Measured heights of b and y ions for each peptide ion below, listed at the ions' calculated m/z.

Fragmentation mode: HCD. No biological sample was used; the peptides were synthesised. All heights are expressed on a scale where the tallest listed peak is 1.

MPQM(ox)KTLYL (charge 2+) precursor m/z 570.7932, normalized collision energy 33
132.1019;0.29 (y1)
229.1005;0.08 (b2)
295.1652;0.78 (y2)
357.1591;0.12 (b3)
367.1722;0.04 (b6^2)
423.7142;0.05 (b7^2)
456.7466;0.05 (y7^2)
504.1945;0.09 (b4)
505.2730;1.00 (y8^2)
632.2895;0.11 (b5)
637.3920;0.14 (y5)
733.3372;0.12 (b6)
784.4274;0.13 (y6)
846.4212;0.23 (b7)
912.4859;0.11 (y7)
1009.5387;0.18 (y8)

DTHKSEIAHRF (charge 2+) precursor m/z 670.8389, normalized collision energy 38
217.0819;0.02 (b2)
322.1874;0.08 (y2)
354.1408;0.19 (b3)
459.2463;0.10 (y3)
482.2358;0.10 (b4)
494.2722;0.06 (y8^2)
530.2834;0.15 (y4)
562.8016;0.20 (y9^2)
569.2678;0.03 (b5)
588.2994;0.03 (b10^2)
613.3254;0.09 (y10^2)
643.3674;0.19 (y5)
772.4100;0.16 (y6)
859.4421;1.00 (y7)
987.5370;0.62 (y8)
1019.4905;0.02 (b9)
1124.5959;0.03 (y9)

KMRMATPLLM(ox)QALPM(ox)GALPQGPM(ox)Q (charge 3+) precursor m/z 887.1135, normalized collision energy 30
147.0764;0.40 (y1)
294.1118;0.22 (y2)
391.1646;0.65 (y3)
448.1860;0.63 (y4)
465.2566;0.08 (b8^2)
521.7986;0.13 (b9^2)
576.2446;0.03 (y5)
595.3163;0.14 (b10^2)
618.3214;0.05 (b5)
659.3456;0.22 (b11^2)
673.2974;1.00 (y6)
694.8642;0.43 (b12^2)
719.3691;0.16 (b6)
751.4062;0.30 (b13^2)
786.3815;0.09 (y7)
816.4219;0.03 (b7)
873.4503;0.05 (b15^2)
901.9611;0.05 (b16^2)
914.4400;0.03 (y9)
929.5059;0.11 (b8)
937.4796;0.21 (b17^2)
994.0216;0.36 (b18^2)
1042.5900;0.12 (b9)
1106.5773;0.06 (b20^2)
1135.0880;0.09 (b21^2)
1158.5282;0.20 (y11)
1189.6254;0.05 (b10)
1388.7211;0.06 (b12)
1501.8052;0.25 (b13)

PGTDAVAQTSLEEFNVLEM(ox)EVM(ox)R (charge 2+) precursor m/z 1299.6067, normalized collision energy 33
155.0815;0.14 (b2)
175.1190;0.30 (y1)
256.1292;0.26 (b3)
371.1561;1.00 (b4)
442.1932;0.97 (b5)
541.2617;0.70 (b6)
550.2654;0.16 (y4)
612.2988;0.52 (b7)
697.3008;0.16 (y5)
740.3574;0.34 (b8)
841.4050;0.16 (b9)
939.4274;0.18 (y7)
1038.4958;0.15 (y8)
1428.6498;0.20 (y11)

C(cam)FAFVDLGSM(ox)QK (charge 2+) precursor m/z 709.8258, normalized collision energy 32
147.1128;0.01 (y1)
275.1714;0.06 (y2)
308.1064;0.56 (b2)
379.1435;1.00 (b3)
422.2068;0.09 (y3)
509.2388;0.07 (y4)
526.2119;0.05 (b4)
566.2603;0.23 (y5)
679.3444;0.22 (y6)
794.3713;0.42 (y7)
893.4397;0.28 (y8)
1040.5081;0.29 (y9)
1111.5452;0.30 (y10)
1258.6136;0.02 (y11)

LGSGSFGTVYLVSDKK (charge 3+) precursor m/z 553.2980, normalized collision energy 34
147.1128;0.25 (y1)
171.1128;0.46 (b2)
258.1448;0.08 (b3)
275.2078;0.61 (y2)
288.6712;0.03 (y5^2)
345.2133;0.04 (y6^2)
390.2347;0.14 (y3)
402.1983;0.02 (b5)
426.7449;0.08 (y7^2)
477.2667;0.82 (y4)
526.8030;0.03 (y9^2)
555.3137;0.09 (y10^2)
576.3351;0.83 (y5)
606.2882;0.03 (b7)
628.8479;0.15 (y11^2)
672.3639;0.07 (y12^2)
689.4192;0.62 (y6)
700.8746;0.10 (y13^2)
744.3907;0.11 (y14^2)
772.9014;0.21 (y15^2)
806.4043;0.05 (b9)
852.4825;1.00 (y7)
951.5510;0.31 (y8)
969.4677;0.04 (b10)
1052.5986;0.20 (y9)
1109.6201;0.57 (y10)
1256.6885;0.13 (y11)
1343.7206;0.02 (y12)
1400.7421;0.02 (y13)

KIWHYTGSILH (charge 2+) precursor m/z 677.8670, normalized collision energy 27
156.0768;1.00 (y1)
242.1863;0.03 (b2)
269.1608;0.14 (y2)
428.2656;0.04 (b3)
464.2378;0.05 (y8^2)
487.2481;0.01 (b8^2)
526.2984;0.03 (y5)
543.7902;0.03 (b9^2)
557.2775;0.26 (y9^2)
565.3245;0.08 (b4)
600.3322;0.03 (b10^2)
613.8195;0.06 (y10^2)
627.3461;0.08 (y6)
728.3879;0.06 (b5)
790.4094;0.14 (y7)
886.4570;0.02 (b7)
927.4683;0.13 (y8)
973.4890;0.04 (b8)
1086.5731;0.11 (b9)
1113.5476;0.09 (y9)
1199.6571;0.23 (b10)
1226.6317;0.02 (y10)

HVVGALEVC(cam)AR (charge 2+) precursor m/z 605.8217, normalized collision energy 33
175.1190;0.04 (y1)
237.1346;0.47 (b2)
246.1561;0.01 (y2)
336.2030;0.05 (b3)
393.2245;0.01 (b4)
406.1867;0.01 (y3)
464.2616;0.02 (b5)
505.2551;0.06 (y4)
577.3456;0.01 (b6)
634.2977;0.04 (y5)
706.3882;0.01 (b7)
747.3818;0.05 (y6)
805.4567;0.01 (b8)
818.4189;0.04 (y7)
875.4404;0.32 (y8)
974.5088;1.00 (y9)
1073.5771;0.17 (y10)

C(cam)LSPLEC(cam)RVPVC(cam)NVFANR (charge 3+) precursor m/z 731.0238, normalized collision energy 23
175.1190;0.01 (y1)
274.1220;0.04 (b2)
361.1540;0.17 (b3)
458.2068;0.01 (b4)
507.2674;0.03 (y4)
538.7689;0.03 (y9^2)
558.2704;0.03 (b9^2)
571.2908;0.01 (b5)
606.3358;0.01 (y5)
656.3311;0.02 (b11^2)
666.3537;0.02 (y11^2)
700.3334;0.02 (b6)
720.3787;0.02 (y6)
746.3690;0.08 (y12^2)
810.8903;0.06 (y13^2)
842.9020;0.01 (b14^2)
867.4323;0.05 (y14^2)
880.4094;0.02 (y7)
915.9587;1.00 (y15^2)
959.4747;0.10 (y16^2)
1076.5305;0.03 (y9)
1115.5336;0.01 (b9)

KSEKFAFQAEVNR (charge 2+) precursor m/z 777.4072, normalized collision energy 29
175.1190;0.16 (y1)
216.1343;0.05 (b2)
289.1619;0.08 (y2)
345.1768;0.24 (b3)
388.2303;0.17 (y3)
473.2718;0.38 (b4)
517.2729;0.09 (y4)
588.3100;0.24 (y5)
605.3224;0.18 (y10^2)
620.3402;0.16 (b5)
669.8437;0.17 (y11^2)
691.3774;0.18 (b6)
713.3597;0.46 (y12^2)
716.3686;0.30 (y6)
838.4457;0.11 (b7)
863.4370;0.57 (y7)
934.4741;0.85 (y8)
966.5043;0.07 (b8)
1037.5415;0.03 (b9)
1081.5425;1.00 (y9)
1166.5841;0.06 (b10)
1209.6375;0.23 (y10)
1265.6525;0.03 (b11)
1338.6801;0.10 (y11)
1379.6954;0.02 (b12)
1425.7122;0.13 (y12)

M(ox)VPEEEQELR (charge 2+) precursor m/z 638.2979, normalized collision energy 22
175.1190;0.01 (y1)
247.1111;0.54 (b2)
288.2030;0.02 (y2)
344.1638;0.01 (b3)
417.2456;0.01 (y3)
473.2065;0.01 (b4)
515.2460;0.90 (y8^2)
545.3042;0.01 (y4)
564.7802;0.01 (y9^2)
602.2490;0.01 (b5)
674.3468;0.02 (y5)
731.2916;0.01 (b6)
803.3893;0.03 (y6)
859.3502;0.01 (b7)
932.4319;0.02 (y7)
988.3928;0.01 (b8)
1029.4847;1.00 (y8)
1101.4769;0.01 (b9)
1128.5531;0.01 (y9)